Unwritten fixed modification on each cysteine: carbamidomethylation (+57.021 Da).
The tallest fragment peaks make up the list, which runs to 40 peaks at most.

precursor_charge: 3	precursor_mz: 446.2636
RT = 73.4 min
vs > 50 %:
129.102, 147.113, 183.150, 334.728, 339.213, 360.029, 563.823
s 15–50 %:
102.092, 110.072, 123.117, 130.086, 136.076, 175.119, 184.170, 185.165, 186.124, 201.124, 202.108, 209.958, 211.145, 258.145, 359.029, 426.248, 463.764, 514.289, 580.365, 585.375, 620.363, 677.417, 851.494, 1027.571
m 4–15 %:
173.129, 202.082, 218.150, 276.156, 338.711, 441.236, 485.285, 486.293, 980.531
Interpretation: PLVTHRFPLEK
Confidence in the match: firm
Alternatives: n/a
Elemental formula: C63H101N17O15
Calculated monoisotopic mass: 1335.7663 Da
Mass error: +2.0 ppm
Observed mass: 1335.769 Da
What each peak is:
H immonium: 110.072
y1-H2O: 129.102
y1-NH3: 130.086
y1: 147.113
int(VT-CO): 173.129
a2: 183.150
int(VT): 201.124
b2: 211.145
y2-H2O: 258.145
y2: 276.156
b7^2: 426.248
int(HRF): 441.236
y7^2: 463.764
y4: 486.293
y8^2: 514.289
y9^2: 563.823
y10^2: 620.363
b7: 851.494
y8: 1027.571

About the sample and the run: In terms of species, the sample is from Homo sapiens. The sample: material: stimulated saliva; extract: LysC and trypsin digest; method: nano-LC C18 reversed phase, Q Exactive HF, top12 DDA HCD. The peptides come from proteins digested with trypsin. Ions fragmented via HCD.